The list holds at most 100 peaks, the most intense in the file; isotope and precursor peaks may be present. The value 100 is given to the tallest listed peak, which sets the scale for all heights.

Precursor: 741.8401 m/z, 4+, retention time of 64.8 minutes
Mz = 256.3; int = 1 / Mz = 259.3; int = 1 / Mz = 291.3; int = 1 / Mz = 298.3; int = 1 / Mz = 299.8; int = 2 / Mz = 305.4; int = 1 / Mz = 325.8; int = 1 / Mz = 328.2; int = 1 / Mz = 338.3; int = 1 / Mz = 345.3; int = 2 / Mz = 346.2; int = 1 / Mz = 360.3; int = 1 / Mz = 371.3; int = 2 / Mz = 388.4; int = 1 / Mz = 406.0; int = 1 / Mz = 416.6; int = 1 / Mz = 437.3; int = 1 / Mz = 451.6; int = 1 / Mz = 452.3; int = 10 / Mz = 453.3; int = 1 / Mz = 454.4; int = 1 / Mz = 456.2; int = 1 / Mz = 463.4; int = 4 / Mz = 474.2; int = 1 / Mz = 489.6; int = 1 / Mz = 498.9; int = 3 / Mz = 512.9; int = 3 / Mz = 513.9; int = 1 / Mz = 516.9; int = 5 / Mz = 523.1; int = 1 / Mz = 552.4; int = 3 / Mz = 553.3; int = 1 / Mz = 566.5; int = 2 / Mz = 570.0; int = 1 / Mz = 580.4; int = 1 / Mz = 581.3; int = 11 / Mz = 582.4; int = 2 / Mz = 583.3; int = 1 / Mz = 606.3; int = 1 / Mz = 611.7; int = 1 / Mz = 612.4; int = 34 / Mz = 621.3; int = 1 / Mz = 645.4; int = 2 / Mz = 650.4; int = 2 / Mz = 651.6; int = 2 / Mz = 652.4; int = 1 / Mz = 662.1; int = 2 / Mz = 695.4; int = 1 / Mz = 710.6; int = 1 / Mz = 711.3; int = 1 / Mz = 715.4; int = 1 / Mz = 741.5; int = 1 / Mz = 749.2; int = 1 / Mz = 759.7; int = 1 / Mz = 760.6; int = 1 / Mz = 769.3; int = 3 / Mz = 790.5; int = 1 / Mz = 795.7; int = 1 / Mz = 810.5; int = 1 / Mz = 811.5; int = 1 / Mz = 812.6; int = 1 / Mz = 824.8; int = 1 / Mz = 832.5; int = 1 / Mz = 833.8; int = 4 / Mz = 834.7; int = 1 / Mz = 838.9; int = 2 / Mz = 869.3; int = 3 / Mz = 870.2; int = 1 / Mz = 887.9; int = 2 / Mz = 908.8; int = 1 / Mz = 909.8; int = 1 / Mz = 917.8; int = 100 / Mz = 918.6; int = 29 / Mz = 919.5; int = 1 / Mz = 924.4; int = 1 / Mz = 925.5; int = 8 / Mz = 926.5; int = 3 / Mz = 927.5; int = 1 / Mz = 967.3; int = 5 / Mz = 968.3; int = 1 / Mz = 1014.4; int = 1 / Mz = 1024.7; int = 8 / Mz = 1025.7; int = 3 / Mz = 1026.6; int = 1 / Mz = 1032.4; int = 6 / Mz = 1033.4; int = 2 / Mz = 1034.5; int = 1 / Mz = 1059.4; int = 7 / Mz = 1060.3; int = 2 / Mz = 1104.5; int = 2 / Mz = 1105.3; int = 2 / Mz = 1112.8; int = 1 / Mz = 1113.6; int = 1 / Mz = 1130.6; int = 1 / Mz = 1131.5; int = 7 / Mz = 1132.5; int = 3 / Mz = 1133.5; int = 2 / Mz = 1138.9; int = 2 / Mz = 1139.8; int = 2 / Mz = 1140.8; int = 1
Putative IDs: no confident match

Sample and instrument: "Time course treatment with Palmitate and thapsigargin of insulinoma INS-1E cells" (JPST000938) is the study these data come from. The specimen is from Rattus rattus. Recorded for this sample: material: INS-1E insulinoma cells; strain: INS-1E. Protease: trypsin. Measured on LTQ Orbitrap Velos (CID). The fragment scans are low resolution (about ±0.5 m/z).